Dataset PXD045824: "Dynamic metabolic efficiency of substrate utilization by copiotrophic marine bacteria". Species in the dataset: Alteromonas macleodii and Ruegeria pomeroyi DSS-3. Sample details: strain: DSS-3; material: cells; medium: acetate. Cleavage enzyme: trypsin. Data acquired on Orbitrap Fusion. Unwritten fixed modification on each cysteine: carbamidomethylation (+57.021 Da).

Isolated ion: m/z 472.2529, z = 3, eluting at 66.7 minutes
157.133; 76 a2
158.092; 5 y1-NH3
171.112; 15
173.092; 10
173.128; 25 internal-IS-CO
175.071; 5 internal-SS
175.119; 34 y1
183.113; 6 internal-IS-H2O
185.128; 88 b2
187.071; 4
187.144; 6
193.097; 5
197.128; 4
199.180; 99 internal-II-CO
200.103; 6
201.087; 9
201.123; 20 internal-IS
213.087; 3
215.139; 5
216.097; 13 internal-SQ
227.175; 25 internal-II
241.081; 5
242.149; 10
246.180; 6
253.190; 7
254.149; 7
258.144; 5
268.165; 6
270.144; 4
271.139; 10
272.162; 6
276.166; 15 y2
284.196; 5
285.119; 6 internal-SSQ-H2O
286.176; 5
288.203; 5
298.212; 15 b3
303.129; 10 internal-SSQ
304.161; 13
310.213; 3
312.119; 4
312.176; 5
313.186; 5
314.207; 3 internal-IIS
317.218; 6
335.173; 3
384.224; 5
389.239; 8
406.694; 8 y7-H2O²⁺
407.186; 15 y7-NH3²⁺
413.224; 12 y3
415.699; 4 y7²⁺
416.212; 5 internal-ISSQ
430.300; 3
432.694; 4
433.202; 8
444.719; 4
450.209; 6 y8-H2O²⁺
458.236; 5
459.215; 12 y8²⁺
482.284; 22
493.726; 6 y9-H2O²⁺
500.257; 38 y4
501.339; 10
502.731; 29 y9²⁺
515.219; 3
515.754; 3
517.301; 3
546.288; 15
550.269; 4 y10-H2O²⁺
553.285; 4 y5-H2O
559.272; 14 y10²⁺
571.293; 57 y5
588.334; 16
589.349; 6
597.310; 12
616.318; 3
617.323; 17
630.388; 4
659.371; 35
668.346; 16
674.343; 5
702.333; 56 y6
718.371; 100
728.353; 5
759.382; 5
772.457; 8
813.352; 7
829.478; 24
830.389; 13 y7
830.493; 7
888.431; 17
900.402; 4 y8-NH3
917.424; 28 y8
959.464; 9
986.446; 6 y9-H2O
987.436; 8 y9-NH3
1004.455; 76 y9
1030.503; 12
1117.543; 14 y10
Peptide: IAIISSQMASHTR [0.99]
Modified residues: none; Molecular formula: C59H103N19O19S; Calculated mass: 1413.7398 Da; Matched intensity: 59%; Cleavages seen: 11 of 12; Protein's organism: Ruegeria pomeroyi; Observed mass: 1413.737 Da; Stretches of unproven order: I1-A2
Further peaks fit a co-eluting peptide: IATVAAGYADGLHR, charge 3, m/z 472.25; its peaks: 286.176 = b3, 312.176 = y2, 482.284 = y4, 597.310 = y5, 668.346 = y6, 888.431 = y8, 959.464 = y9, 1030.503 = y10